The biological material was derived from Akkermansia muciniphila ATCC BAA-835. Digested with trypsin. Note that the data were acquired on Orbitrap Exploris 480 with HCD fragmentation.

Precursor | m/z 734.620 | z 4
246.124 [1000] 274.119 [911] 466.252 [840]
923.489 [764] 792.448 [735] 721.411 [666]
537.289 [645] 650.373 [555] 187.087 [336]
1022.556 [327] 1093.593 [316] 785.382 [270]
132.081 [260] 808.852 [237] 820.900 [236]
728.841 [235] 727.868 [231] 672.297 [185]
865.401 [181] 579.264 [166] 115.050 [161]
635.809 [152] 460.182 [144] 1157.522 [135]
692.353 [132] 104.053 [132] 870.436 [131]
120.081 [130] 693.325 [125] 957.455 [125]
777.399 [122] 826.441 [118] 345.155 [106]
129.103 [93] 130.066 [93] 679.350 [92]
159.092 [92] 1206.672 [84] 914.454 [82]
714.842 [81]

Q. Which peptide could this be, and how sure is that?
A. SWADPRPEQASFEDLLAVMAALAPGHR, probability 0.99

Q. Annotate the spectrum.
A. 466.25 = y4, 537.29 = y5, 650.37 = y6, 721.41 = y7, 792.45 = y8, 923.49 = y9, 1022.56 = y10, 1093.59 = y11, 1206.67 = y12, 274.12 = b2, 345.16 = b3, 460.18 = b4, 808.85 = b14++, 865.40 = b15++, 957.46 = b17++, 246.12 = a2, 679.35 = internal-PRPEQA, 104.05 = immonium M, 120.08 = immonium F, 159.09 = immonium W

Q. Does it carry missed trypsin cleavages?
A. No site was missed.

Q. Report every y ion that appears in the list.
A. y4, y5, y6, y7, y8, y9, y10, y11 and y12.